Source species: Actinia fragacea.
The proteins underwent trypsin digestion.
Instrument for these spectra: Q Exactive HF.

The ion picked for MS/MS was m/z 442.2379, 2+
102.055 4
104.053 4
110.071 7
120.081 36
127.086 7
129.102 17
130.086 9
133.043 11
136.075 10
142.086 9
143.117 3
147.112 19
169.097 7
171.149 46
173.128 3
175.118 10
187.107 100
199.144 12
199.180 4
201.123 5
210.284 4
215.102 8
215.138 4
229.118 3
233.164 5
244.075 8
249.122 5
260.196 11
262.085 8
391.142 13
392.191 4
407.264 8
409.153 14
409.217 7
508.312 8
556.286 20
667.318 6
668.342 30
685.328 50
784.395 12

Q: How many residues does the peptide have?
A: 7 residues long.

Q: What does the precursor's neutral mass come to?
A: The value is 882.461 Da, the product of (m/z − 1.00728) and 2.

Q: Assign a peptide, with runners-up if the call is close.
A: VVEFFSR
Chance of being right: 99%
Not ruled out: none close

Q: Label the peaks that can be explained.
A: imm E = 102.055; imm F = 120.081; a2 = 171.149; y1 = 175.118; b2 = 199.144; y3-NH3 = 392.191; y3 = 409.217; y4 = 556.286; y5-H2O = 667.318; y5 = 685.328; y6 = 784.395

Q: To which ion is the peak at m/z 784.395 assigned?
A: The peak at m/z 784.395 is y6: the last 6 residues (VEFFSR), charge 1+.

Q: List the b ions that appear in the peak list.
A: b2.